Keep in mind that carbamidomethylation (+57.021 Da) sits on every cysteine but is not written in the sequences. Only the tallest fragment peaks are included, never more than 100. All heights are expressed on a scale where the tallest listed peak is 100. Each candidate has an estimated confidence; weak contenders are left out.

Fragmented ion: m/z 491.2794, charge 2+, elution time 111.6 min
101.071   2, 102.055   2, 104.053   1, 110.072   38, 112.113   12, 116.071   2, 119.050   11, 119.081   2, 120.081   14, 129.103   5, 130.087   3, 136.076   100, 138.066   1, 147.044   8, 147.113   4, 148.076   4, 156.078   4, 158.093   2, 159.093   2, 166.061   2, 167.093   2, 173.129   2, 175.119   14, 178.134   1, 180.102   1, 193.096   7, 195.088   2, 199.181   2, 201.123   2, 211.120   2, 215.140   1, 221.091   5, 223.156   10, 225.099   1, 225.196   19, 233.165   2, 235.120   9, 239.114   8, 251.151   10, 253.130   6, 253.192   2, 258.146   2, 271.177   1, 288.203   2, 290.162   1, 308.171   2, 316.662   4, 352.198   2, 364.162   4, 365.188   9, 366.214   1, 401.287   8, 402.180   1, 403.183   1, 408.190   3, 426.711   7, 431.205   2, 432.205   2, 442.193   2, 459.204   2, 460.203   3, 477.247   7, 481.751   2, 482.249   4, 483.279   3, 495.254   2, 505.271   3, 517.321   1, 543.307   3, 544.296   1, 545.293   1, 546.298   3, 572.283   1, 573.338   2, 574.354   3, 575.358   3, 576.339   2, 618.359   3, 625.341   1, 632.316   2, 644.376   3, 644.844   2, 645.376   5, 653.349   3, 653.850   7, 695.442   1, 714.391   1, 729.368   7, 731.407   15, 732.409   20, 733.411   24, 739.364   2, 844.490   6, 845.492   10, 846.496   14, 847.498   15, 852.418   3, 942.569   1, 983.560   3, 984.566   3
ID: HLSAGDLLR (confidence 95%)
PTMs: none
Chemical formula: C42H72N14O13
Calculated mass: 980.5403 Da
Precursor mass error: +4.0 ppm
Precursor neutral mass: 980.544 Da
Stretches of unproven order: G5-D6
Fragment ions: y1 175.119; y2 288.203; y3 401.287; y5 573.338; y6 644.376; y7 731.407; y8 844.490; b2 251.151; y1-NH3 158.093; y2-NH3 271.177; a2 223.156; imm. H 110.072

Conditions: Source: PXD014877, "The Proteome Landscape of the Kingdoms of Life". The sample: organism: Gallus gallus; fraction: high-pH fraction 7. Enzymatic digestion was performed using trypsin. Mass spectrometer Q Exactive, fragmentation HCD.